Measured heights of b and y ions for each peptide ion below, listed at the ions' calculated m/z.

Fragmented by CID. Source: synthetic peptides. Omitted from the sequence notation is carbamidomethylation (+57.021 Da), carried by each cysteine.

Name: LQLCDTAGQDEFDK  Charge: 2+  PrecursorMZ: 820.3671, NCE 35
242.150=1400 (b2)
262.140=300 (y2)
355.234=1300 (b3)
409.208=1300 (y3)
419.682=200 (y7^2+)
455.201=200 (y8^2+)
505.725=200 (y9^2+)
515.265=1100 (b4)
538.251=1300 (y4)
630.292=1700 (b5)
643.254=400 (y11^2+)
653.278=3000 (y5)
699.796=5097 (y12^2+)
731.339=1000 (b6)
763.825=1400 (y13^2+)
781.336=1100 (y6)
802.376=8700 (b7)
838.358=8100 (y7)
859.398=600 (b8)
909.395=4099 (y8)
987.456=1700 (b9)
1010.443=3601 (y9)
1102.483=1000 (b10)
1125.469=3601 (y10)
1231.526=1100 (b11)
1285.500=5898 (y11)
1378.594=900 (b12)
1398.584=9999 (y12)
1493.621=900 (b13)

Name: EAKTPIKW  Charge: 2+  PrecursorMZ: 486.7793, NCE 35
201.087=488 (b2)
205.097=9999 (y1)
322.692=366 (y5^2+)
329.182=854 (b3)
333.192=4145 (y2)
384.734=4755 (b7^2+)
386.739=2195 (y6^2+)
422.258=4877 (y7^2+)
430.230=4145 (b4)
446.276=732 (y3)
527.282=1830 (b5)
543.329=8168 (y4)
640.366=1708 (b6)
644.377=3779 (y5)
768.461=9999 (b7)
772.472=975 (y6)
843.509=366 (y7)

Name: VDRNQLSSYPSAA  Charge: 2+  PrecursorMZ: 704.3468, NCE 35
345.177=4599 (y4)
508.240=1500 (y5)
532.262=300 (b9^2+)
580.788=300 (b10^2+)
595.272=600 (y6)
597.299=200 (y11^2+)
613.305=400 (b5)
624.304=1000 (b11^2+)
654.813=100 (y12^2+)
659.823=2800 (b12^2+)
682.304=1100 (y7)
726.389=1600 (b6)
795.388=300 (y8)
813.421=1300 (b7)
900.453=1300 (b8)
1063.517=9999 (b9)

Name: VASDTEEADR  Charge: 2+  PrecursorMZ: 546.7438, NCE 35
171.113=100 (b2)
175.119=900 (y1)
258.145=3501 (b3)
290.146=1500 (y2)
360.662=300 (y6^2+)
361.183=3200 (y3)
373.172=2500 (b4)
418.175=400 (y7^2+)
461.691=600 (y8^2+)
474.219=3501 (b5)
490.226=5297 (y4)
497.210=9999 (y9^2+)
603.262=1500 (b6)
619.268=5297 (y5)
720.316=6298 (y6)
732.305=1100 (b7)
803.342=800 (b8)
835.343=8300 (y7)
918.369=1100 (b9)
993.412=200 (y9)

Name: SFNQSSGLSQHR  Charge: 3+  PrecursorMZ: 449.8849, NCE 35
235.108=800 (b2)
392.707=200 (y7^2+)
436.223=700 (y8^2+)
440.236=100 (y3)
500.252=600 (y9^2+)
527.268=200 (y4)
557.273=9999 (y10^2+)
630.808=100 (y11^2+)

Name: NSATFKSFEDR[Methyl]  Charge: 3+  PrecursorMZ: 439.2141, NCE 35
189.135=100 (y1)
202.082=800 (b2)
273.119=500 (b3)
325.169=100 (b6^2+)
334.156=200 (y5^2+)
374.167=100 (b4)
398.203=100 (y6^2+)
433.204=9999 (y3)
471.738=900 (y7^2+)
522.261=2400 (y8^2+)
557.780=2600 (y9^2+)
601.296=600 (y10^2+)

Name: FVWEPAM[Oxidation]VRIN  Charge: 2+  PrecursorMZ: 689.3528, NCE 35
246.145=200 (y2)
247.144=700 (b2)
402.246=600 (y3)
408.723=1300 (y7^2+)
433.223=1200 (b3)
473.245=100 (y8^2+)
501.314=1100 (y4)
562.266=4299 (b4)
566.284=6601 (y9^2+)
623.326=1700 (b10^2+)
648.350=300 (y5)
659.319=300 (b5)
719.387=400 (y6)
730.356=200 (b6)
816.440=9999 (y7)
877.391=600 (b7)
945.482=2300 (y8)
976.460=500 (b8)
1131.562=1200 (y9)
1132.561=800 (b9)
1245.645=100 (b10)

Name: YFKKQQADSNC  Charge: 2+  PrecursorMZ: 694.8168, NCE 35
293.091=612 (y2)
311.139=816 (b2)
380.123=2245 (y3)
439.234=1224 (b3)
447.745=1224 (b7^2+)
495.150=1428 (y4)
505.259=2856 (b8^2+)
539.751=1837 (y9^2+)
548.775=612 (b9^2+)
566.188=612 (y5)
567.329=2654 (b4)
605.796=9999 (b10^2+)
613.285=6733 (y10^2+)
695.388=816 (b5)
822.305=2245 (y7)
823.446=1837 (b6)
894.483=3264 (b7)
950.400=5917 (y8)
1009.510=6122 (b8)
1078.495=2448 (y9)
1096.542=1224 (b9)
1210.585=3061 (b10)